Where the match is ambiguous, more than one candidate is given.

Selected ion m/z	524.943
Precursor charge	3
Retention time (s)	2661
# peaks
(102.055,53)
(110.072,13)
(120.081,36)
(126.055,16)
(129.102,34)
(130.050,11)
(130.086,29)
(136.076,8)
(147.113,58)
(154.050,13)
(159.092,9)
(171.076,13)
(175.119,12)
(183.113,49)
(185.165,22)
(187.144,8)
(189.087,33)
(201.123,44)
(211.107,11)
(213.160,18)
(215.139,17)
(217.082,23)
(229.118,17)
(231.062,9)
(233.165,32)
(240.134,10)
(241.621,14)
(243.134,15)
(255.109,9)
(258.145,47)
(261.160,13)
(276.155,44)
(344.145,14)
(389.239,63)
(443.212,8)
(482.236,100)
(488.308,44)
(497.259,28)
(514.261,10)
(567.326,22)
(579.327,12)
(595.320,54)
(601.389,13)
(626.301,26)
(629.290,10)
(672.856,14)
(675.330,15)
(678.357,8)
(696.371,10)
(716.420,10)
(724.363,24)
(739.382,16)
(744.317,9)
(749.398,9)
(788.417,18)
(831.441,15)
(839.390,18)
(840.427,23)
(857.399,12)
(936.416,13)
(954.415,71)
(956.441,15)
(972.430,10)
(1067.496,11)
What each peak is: {"y1 +K": 147.113, "y2 +E": 276.155, "y3 +L": 389.239, "y4 +V": 488.308, "y5 +L": 601.389, "y6 +D": 716.420, "y7 +D": 831.441, "y11 2+": 672.856, "b2 +EV": 229.118, "b3 +D": 344.145, "b7": 857.399, "b8 +D": 972.430, "y1-H2O": 129.102, "y1-NH3": 130.086, "y2-H2O": 258.145, "b2-H2O": 211.107, "b4-H2O": 482.236, "b4-H2O 2+": 241.621, "b5-H2O": 595.320, "b6-H2O": 724.363, "b7-H2O": 839.390, "b8-H2O": 954.415, "b9-H2O": 1067.496, "a1": 102.055, "a2": 201.123, "internal LV-CO": 185.165, "internal LV": 213.160, "internal LE-CO": 215.139, "internal DD": 231.062, "internal LE": 243.134, "internal DDLV": 443.212, "internal DRLE": 514.261}
Potential peptides:
- EVDRLEDDLVLEK (almost certain)
Mods: none | Calculated monoisotopic mass: 1571.8043 Da | Matched intensity: 63% | Bonds covered: 9 of 12 | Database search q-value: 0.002 | Protein's organism: Drosophila melanogaster | Precursor neutral mass: 1571.807 Da

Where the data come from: Organism of origin: Drosophila melanogaster. The sample: strain: w1118; material: ovary; genotype: wild type (control); time: 3-5 days old; treatment: Nxf3 immunoprecipitation; extract: anti-Nxf3 immunoprecipitate, on-bead trypsin digest. The peptides come from proteins digested with trypsin. The spectra come from Q Exactive HF, and fragmentation was by HCD.